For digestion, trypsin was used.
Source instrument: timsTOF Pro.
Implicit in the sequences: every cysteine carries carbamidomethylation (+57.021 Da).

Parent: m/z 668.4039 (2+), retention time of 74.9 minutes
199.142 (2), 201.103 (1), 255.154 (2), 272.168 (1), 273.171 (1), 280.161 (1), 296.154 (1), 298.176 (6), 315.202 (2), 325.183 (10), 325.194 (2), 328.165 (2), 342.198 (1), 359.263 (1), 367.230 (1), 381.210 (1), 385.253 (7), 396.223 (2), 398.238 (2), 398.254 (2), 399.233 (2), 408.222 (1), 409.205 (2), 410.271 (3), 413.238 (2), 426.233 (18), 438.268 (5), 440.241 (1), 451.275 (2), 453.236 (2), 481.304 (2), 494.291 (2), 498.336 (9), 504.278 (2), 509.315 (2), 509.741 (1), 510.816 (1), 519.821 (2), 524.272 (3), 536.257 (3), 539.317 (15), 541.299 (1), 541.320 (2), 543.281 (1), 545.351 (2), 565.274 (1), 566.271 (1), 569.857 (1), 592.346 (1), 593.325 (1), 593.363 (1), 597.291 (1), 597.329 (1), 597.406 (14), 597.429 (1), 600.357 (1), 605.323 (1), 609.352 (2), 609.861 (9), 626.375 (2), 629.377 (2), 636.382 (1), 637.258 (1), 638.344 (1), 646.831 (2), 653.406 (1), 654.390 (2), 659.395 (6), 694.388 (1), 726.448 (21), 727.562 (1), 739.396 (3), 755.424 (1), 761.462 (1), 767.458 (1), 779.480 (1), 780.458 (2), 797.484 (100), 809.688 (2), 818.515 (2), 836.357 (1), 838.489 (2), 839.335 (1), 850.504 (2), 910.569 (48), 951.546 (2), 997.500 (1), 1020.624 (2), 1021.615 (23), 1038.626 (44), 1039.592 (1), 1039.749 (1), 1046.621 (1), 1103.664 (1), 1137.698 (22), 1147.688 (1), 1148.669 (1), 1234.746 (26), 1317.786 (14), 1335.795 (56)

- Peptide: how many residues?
  12 residues in total.

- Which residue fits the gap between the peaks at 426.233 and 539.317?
  gap=113.084; residue=leucine or isoleucine (L/I); residue mass=113.084

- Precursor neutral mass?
  The value is 1334.793 Da, the product of (m/z − 1.00728) and 2.

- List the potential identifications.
  TPVQIAEVILPR (99%)

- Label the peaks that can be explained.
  {"272.168": "y2", "280.161": "b3-H2O", "298.176": "b3", "325.183": "int. PVQ", "385.253": "y3", "398.238": "a4", "408.222": "b4-H2O", "409.205": "b4-NH3", "413.238": "int. IAEV", "426.233": "b4", "438.268": "int. PVQI", "498.336": "y4", "510.816": "y9-H2O 2+", "519.821": "y9 2+", "539.317": "b5", "592.346": "b6-H2O", "593.325": "b6-NH3", "597.406": "y5", "638.344": "int. PVQIAE", "659.395": "p-H2O 2+", "726.448": "y6", "739.396": "b7", "779.480": "y7-H2O", "780.458": "y7-NH3", "797.484": "y7", "910.569": "y8", "951.546": "b9", "1020.624": "y9-H2O", "1038.626": "y9", "1046.621": "b10-H2O", "1137.698": "y10", "1234.746": "y11", "1335.795": "p"}